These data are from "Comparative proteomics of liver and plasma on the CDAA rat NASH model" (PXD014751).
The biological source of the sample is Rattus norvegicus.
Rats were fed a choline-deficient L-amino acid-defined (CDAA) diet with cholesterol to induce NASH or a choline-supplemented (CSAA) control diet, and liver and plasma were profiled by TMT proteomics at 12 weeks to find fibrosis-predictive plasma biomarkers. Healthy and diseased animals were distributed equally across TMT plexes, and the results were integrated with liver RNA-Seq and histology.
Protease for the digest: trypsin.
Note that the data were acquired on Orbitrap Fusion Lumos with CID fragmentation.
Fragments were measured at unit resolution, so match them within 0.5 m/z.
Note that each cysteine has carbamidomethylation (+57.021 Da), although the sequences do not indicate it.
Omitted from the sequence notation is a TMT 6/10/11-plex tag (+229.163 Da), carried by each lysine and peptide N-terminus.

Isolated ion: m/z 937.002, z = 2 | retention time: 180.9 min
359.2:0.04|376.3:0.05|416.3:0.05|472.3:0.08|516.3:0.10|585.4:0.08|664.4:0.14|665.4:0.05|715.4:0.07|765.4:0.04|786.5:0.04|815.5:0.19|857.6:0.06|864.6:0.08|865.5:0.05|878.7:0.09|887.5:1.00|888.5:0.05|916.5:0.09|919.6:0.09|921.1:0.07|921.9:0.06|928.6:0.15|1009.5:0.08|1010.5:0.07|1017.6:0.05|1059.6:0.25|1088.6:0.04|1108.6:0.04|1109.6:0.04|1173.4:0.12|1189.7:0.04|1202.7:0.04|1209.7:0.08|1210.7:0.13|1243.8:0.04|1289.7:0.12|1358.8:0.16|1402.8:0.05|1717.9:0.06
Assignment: YVGDTEDVLFEK
Reliability: likely, 75%
Other possibilities: none of these [unlikely, 25%]
Ion assignments: 359.2 is y1-NH3, 376.3 is y1, 664.4 is b4, 665.4 is b4 M+1, 864.6 is y5, 865.5 is y5 M+1, 1009.5 is b7, 1209.7 is y8